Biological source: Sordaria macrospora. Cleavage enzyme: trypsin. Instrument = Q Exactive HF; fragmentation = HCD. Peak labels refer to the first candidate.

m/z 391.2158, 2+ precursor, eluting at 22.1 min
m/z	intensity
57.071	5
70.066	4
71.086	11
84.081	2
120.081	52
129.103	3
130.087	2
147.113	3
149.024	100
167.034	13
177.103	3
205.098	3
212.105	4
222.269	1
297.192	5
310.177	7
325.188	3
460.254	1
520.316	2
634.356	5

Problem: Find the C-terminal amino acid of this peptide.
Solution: K = lysine.

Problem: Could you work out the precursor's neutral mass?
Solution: Neutral mass: 780.417 Da; formula: (m/z − 1.00728) × 2.

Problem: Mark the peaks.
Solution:
147.113: y1 +K
310.177: y2 +Y
520.316: y4 +PL
634.356: y6 +GG
205.098: b2 +FG
129.103: y1-18
130.087: y1-17
177.103: a2
212.105: GGP internal
325.188: GGPL internal
70.066: imm P
84.081: imm K-17
120.081: imm F

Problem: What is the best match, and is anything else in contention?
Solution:
* FGGPLYK - 0.99

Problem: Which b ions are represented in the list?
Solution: b2.